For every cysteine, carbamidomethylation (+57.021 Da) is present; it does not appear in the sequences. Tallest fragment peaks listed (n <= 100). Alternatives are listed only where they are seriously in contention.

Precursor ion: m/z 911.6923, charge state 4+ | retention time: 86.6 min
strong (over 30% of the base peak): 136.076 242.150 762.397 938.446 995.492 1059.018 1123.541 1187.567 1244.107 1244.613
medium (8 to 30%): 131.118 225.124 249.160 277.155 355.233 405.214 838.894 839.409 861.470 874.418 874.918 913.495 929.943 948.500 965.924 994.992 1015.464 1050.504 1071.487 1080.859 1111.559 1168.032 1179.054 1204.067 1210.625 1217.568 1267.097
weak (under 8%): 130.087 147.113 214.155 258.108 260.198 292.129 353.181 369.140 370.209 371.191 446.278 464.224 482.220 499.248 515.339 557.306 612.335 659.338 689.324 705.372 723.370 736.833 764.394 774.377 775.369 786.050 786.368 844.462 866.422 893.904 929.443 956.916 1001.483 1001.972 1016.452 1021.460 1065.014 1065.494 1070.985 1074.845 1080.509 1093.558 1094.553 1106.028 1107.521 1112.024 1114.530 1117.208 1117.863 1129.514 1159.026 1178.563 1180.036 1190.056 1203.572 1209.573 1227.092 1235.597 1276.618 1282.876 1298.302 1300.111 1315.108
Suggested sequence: IYQPQTHPQPAPYGHCVTDSGVVYSVGMQWLK
Estimated confidence: highly likely
Mods: only the fixed ones
Molecular formula: C165H243N43O47S2
Theoretical neutral mass: 3642.7388 Da
Mass error: +0.4 ppm
Share of listed intensity explained: 37%
Bond coverage: 15 of 31
From protein: Fibronectin (Fn1, P11276)
Location: 293-324
Taxon: Mus musculus
Specificity: one end was not made by the enzyme
Order not shown by the fragments: I1-Y2, P4-Q9, P10-G14, H15-C16, V17-G21, M28-Q29
Fragment matches: 130.087 = y1-NH3 | 136.076 = imm. Y | 147.113 = y1 | 249.160 = a2 | 260.198 = y2 | 277.155 = b2 | 405.214 = b3 | 446.278 = y3 | 464.224 = internal PQTH | 557.306 = y4-NH3 | 689.324 = y18+++ | 705.372 = y5 | 762.397 = y6 | 861.470 = y7 | 929.443 = b16-H2O++ | 929.943 = b16-H2O++ 13C | 938.446 = b16++ | 948.500 = y8 | 1080.509 = y29+++ | 1093.558 = b9 | 1094.553 = y9-NH3 | 1111.559 = y9 | 1159.026 = b21-H2O++ | 1168.032 = b21++ | 1210.625 = y10 | 1217.568 = b22++ | 1244.613 = b11-NH3 | 1267.097 = b23++

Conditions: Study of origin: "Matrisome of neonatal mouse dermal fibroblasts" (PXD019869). The biological material was derived from Mus musculus. Experimental condition: material: extracellular matrix deposited by neonatal dermal fibroblasts; genotype: Spag17 heterozygous; extract: decellularized matrix, urea solubilized, deglycosylated, Lys-C/trypsin digest. The peptides come from proteins digested with trypsin. Instrument of acquisition: LTQ Orbitrap Velos.